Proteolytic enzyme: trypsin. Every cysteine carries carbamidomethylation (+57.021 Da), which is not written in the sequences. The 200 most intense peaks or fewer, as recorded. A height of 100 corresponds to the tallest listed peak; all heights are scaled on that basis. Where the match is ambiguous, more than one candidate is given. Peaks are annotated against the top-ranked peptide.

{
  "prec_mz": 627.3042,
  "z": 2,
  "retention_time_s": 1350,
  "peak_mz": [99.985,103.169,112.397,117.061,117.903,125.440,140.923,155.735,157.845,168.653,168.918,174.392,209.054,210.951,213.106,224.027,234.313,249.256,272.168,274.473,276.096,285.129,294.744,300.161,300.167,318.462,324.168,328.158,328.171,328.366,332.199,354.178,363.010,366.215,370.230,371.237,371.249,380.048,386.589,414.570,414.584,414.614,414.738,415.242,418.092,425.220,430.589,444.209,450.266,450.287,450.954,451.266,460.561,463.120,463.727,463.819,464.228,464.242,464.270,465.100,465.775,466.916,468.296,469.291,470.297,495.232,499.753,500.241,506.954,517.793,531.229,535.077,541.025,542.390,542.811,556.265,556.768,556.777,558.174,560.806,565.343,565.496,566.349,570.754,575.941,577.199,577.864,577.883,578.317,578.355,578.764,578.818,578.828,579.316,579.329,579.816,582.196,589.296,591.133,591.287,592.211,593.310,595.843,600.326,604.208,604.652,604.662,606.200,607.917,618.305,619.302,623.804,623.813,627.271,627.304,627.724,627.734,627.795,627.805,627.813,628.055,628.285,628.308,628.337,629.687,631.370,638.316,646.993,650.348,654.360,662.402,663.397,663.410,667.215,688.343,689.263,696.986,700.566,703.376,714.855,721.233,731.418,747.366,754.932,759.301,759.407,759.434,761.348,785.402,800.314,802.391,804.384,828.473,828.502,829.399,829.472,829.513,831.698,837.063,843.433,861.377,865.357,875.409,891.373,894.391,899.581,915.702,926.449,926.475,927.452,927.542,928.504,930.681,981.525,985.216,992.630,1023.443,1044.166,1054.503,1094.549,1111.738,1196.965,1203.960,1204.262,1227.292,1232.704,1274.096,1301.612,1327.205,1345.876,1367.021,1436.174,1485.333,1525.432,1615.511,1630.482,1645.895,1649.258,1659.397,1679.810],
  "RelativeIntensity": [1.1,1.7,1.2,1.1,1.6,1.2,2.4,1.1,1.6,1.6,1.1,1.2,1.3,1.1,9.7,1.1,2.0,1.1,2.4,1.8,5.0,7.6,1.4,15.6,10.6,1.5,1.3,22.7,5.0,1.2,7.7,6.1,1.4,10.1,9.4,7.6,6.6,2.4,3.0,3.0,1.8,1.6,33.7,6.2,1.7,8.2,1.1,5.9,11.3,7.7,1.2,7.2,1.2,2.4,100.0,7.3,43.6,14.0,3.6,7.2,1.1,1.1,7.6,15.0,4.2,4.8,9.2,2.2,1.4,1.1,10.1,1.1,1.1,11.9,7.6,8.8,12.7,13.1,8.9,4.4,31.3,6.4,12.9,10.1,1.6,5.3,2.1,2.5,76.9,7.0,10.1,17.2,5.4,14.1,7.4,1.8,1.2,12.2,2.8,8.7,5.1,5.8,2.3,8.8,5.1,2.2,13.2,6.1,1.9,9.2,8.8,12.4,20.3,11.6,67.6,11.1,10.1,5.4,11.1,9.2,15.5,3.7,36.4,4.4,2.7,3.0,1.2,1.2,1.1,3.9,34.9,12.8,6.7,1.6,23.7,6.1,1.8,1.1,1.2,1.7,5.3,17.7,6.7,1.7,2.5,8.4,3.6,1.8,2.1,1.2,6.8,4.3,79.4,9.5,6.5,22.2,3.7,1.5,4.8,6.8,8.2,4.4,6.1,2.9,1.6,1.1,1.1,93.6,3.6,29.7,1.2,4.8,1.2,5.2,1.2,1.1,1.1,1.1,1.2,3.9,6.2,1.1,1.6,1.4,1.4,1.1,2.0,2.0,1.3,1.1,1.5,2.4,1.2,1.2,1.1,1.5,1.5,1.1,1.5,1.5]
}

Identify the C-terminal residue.
That is arginine (R).

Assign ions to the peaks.
300.167 = a_5+ | 328.158 = b_5+ | 366.215 = y_7-H3PO4++ | 414.738 = y_8-H3PO4++ | 415.242 = y_8-H3PO4++ M+1 | 425.220 = b_6+ | 450.266 = y_9-H3PO4++ | 463.727 = y_8++ | 464.228 = y_8++ M+1 | 468.296 = y_4+ | 556.265 = y_11++ | 565.343 = y_5+ | 566.349 = y_5+ M+1 | 578.317 = p-H3PO4++ | 578.818 = p-H3PO4++ M+1 | 579.316 = p-H3PO4++ M+2 | 579.816 = p-H3PO4++ M+3 | 591.287 = b_8-H3PO4+ | 592.211 = b_7+ | 618.305 = p-H2O++ | 627.304 = p++ | 662.402 = y_6+ | 663.410 = y_6+ M+1 | 688.343 = b_9-H3PO4+ | 689.263 = b_8+ | 731.418 = y_7-H3PO4+ | 785.402 = b_10-H3PO4+ | 828.473 = y_8-H3PO4+ | 829.399 = y_7+ | 829.472 = y_8-H3PO4+ M+1 | 865.357 = b_10-H2O+ | 926.449 = y_8+ | 927.452 = y_8+ M+1 | 981.525 = b_12-H3PO4+ | 1054.503 = y_10+

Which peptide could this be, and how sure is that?
AAGGAPS[Phospho]PPPPVR, 0.99

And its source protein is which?
TBC1 domain family member 10B (TBC1D10B, Q4KMP7), residues 672 to 684.

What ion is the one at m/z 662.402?
The m/z 662.402 peak is y_6+, meaning the last 6 residues (PPPPVR), charge 1+.

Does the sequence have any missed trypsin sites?
It has none.